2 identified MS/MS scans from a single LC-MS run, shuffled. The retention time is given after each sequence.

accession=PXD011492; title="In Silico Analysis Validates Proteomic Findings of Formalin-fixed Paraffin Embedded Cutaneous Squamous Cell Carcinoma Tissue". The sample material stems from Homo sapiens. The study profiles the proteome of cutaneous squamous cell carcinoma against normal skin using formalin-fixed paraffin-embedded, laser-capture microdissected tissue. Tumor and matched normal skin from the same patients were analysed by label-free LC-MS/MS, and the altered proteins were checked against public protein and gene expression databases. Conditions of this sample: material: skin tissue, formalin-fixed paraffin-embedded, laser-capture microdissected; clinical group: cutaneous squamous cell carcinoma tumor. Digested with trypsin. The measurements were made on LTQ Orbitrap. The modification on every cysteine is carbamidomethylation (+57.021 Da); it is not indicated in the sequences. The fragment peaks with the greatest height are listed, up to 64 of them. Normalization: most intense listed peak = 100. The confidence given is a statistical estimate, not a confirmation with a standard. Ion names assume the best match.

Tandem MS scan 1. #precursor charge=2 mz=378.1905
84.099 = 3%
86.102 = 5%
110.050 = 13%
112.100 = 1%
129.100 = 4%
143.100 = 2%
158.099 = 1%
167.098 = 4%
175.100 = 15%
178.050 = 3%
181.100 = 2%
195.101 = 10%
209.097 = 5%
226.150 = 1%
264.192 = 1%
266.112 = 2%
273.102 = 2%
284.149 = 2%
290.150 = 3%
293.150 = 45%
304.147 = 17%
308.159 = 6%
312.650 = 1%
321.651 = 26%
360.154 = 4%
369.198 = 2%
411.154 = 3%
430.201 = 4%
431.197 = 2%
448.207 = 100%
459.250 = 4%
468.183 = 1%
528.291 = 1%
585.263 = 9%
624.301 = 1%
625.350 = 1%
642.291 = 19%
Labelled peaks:
- y2 +DR, 290.150
- y4 +AS, 448.207
- y5 +H, 585.263
- y6 +G, 642.291
- y6²⁺, 321.651
- y3-NH3, 360.154
- y4-H2O, 430.201
- y4-NH3, 431.197
- y6-H2O²⁺, 312.650
- b4-H2O²⁺, 181.100
Plausible peptides:
1. LGHASDR (0.85)
Recorded at 22.5 min

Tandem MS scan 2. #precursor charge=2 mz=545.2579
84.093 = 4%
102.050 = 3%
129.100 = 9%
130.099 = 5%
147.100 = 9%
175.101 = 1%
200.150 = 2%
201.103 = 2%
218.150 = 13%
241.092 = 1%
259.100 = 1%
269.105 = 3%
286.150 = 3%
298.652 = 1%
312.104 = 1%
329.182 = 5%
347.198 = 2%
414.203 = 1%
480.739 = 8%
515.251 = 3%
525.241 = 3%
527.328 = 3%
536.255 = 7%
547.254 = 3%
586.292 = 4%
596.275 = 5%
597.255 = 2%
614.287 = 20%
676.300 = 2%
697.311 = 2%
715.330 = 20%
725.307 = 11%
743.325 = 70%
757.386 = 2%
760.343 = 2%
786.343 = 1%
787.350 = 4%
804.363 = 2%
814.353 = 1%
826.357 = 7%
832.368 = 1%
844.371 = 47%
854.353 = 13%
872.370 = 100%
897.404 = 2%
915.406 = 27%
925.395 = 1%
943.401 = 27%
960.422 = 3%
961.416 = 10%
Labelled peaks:
- y2 +AK, 218.150
- y3 +E, 347.198
- y7, 804.363
- y8²⁺ +R, 480.739
- b2 +ER, 286.150
- b3 +Q, 414.203
- b5 +EA, 614.287
- b6 +E, 743.325
- b7 +E, 872.370
- b8 +A, 943.401
- y3-H2O, 329.182
- y7-NH3, 787.350
- b4-H2O, 525.241
- b5-H2O, 596.275
- b5-NH3, 597.255
- b6-H2O, 725.307
- b7-H2O, 854.353
- b8-H2O, 925.395
- a5, 586.292
- a6, 715.330
- a7, 844.371
- a8, 915.406
- p-H2O²⁺, 536.255
Plausible peptides:
1. ERQEAEEAK (0.99)
Recorded at 22.5 min